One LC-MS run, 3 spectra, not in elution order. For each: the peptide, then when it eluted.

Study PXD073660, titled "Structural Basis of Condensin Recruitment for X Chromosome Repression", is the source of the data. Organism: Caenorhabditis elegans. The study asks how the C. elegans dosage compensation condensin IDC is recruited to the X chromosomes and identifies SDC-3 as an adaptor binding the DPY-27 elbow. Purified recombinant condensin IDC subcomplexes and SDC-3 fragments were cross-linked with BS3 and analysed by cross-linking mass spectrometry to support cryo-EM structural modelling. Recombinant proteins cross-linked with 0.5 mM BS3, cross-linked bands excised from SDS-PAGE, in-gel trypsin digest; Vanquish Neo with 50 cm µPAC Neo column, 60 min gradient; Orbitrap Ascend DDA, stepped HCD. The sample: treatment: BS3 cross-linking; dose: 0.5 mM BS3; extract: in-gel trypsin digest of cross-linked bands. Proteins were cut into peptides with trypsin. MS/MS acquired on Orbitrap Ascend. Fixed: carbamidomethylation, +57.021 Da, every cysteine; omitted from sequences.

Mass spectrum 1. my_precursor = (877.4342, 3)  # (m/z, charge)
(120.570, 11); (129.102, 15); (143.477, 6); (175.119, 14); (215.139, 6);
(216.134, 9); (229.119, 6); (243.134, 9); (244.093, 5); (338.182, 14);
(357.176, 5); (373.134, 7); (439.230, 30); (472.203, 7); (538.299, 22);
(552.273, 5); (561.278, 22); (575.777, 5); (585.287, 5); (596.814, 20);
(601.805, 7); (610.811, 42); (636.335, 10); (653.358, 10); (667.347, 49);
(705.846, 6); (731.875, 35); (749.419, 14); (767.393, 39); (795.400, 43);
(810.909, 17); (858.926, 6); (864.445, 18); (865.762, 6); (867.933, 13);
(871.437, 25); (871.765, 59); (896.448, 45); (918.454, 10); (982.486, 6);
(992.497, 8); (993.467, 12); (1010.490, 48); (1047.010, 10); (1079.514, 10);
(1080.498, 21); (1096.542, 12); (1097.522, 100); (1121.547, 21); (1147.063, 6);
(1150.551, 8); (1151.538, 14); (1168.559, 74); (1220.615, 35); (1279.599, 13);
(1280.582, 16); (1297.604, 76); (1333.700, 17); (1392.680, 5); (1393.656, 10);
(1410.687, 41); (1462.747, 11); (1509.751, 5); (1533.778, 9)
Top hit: SKKYELDQEVIEASNTQEVTYR, 0.99
Interpreted peaks: 1097.522 is y9, 1297.604 is y11, 1168.559 is y10, 871.765 is precursor-NH3+++, 667.347 is y5, 1010.490 is y8, 896.448 is y7, 795.400 is y6, 610.811 is b10++, 1410.687 is y12, 767.393 is b13++, 731.875 is b12++, 1220.615 is b10, 439.230 is y3, 871.437 is precursor-H2O+++, 538.299 is y4, 561.278 is b9++, 1080.498 is y9-NH3, 1121.547 is b9, 864.445 is b7, 1333.700 is b11, 810.909 is b14++, 1280.582 is y11-NH3, 749.419 is b6, 338.182 is y2, 1151.538 is y10-NH3, 175.119 is y1, 867.933 is b15++, 1279.599 is y11-H2O, 1096.542 is b19++, 993.467 is y8-NH3, 1462.747 is b12, 1079.514 is y9-H2O, 1393.656 is y12-NH3, 636.335 is b5, 1047.010 is b18++, 918.454 is b16++, 243.134 is int EL, 1533.778 is b13, 216.134 is b2, 1150.551 is y10-H2O, 992.497 is b8, 472.203 is int DQEV, 373.134 is int DQE, 601.805 is b10-H2O++, 705.846 is y12++, 215.139 is int EL-CO, 229.119 is int LD, 858.926 is b15-H2O++, 1147.063 is b20++, 982.486 is b17++, 1509.751 is y13, 552.273 is b9-H2O++, 357.176 is int LDQ, 244.093 is int DQ, 575.777 is y10-H2O++, 1392.680 is y12-H2O
tR = 43.6 min

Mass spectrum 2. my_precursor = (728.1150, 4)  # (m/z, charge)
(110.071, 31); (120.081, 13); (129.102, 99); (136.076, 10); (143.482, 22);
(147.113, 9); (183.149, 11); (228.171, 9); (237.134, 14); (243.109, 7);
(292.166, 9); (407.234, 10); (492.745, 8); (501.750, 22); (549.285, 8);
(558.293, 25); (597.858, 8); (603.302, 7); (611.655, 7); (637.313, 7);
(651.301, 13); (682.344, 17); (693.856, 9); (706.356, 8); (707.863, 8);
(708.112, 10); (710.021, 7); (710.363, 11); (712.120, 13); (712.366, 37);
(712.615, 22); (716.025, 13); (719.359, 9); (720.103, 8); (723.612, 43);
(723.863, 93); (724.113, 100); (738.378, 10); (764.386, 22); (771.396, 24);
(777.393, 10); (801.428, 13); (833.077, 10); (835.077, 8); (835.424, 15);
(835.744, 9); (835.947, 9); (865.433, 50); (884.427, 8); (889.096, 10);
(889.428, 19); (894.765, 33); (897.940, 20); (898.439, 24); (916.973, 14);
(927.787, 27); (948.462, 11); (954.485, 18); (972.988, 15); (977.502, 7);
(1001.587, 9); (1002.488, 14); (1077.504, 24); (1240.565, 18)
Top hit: KVGELNCFEYKSPLEIHTIEDM[+15.9949]IK, 0.99
Interpreted peaks: 724.113 is precursor-NH3++++ 13C, 129.102 is y1-H2O, 723.863 is precursor-NH3++++, 865.433 is y7, 723.612 is precursor-H2O++++, 712.366 is precursor-CH4SO++++ 13C, 894.765 is y22+++, 110.071 is immonium H, 927.787 is y23+++, 558.293 is y9++, 1077.504 is b9, 898.439 is b15++ 13C, 771.396 is y13++, 712.615 is precursor-CH4SO++++ 13C2, 501.750 is y8++, 764.386 is y6, 897.940 is b15++, 889.428 is b15-NH3++, 954.485 is b16++, 1240.565 is b10, 682.344 is b17+++, 972.988 is y16-NH3++, 1002.488 is y8, 916.973 is y15++, 712.120 is precursor-CH4SO++++, 716.025 is b18+++, 651.301 is y5, 120.081 is immonium F, 948.462 is b8, 407.234 is y3, 136.076 is immonium Y, 228.171 is b2, 292.166 is int YK, 147.113 is y1, 492.745 is y8-H2O++, 549.285 is y9-H2O++, 835.077 is b21+++, 611.655 is y15+++
tR = 56.9 min

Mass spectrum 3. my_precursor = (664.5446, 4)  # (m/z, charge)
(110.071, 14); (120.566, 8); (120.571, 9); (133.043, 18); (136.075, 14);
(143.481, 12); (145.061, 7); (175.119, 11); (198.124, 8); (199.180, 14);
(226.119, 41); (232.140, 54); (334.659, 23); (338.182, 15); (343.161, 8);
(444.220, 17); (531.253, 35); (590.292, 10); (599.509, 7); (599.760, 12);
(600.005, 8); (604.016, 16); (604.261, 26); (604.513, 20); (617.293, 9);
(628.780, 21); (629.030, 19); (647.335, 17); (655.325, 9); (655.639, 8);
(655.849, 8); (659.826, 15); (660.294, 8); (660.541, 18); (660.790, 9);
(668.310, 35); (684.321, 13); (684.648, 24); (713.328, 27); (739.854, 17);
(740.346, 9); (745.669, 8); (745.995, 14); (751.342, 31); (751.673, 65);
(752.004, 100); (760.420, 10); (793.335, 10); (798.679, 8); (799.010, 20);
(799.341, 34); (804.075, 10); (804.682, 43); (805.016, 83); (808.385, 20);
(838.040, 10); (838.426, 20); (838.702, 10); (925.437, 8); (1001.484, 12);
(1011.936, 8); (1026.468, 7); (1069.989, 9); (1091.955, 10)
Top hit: GSVCNSSNSFHSLNYYGIHSPDGR, 0.99
Interpreted peaks: 752.004 is y20+++ 13C2, 805.016 is y21+++ 13C, 751.673 is y20+++ 13C, 232.140 is y2, 804.682 is y21+++, 226.119 is b3-H2O, 668.310 is y6, 531.253 is y5, 751.342 is y20+++, 713.328 is y19+++, 334.659 is y6++, 808.385 is y14++, 660.541 is precursor-NH3++++ 13C, 133.043 is immonium C(cam), 444.220 is y4, 739.854 is y13++, 338.182 is int HSL, 110.071 is immonium H, 136.075 is immonium Y, 684.321 is y18+++, 1001.484 is y9, 175.119 is y1, 617.293 is y16+++, 660.790 is precursor-NH3++++ 13C2, 925.437 is y16++, 660.294 is precursor-NH3++++, 145.061 is b2
tR = 45.8 min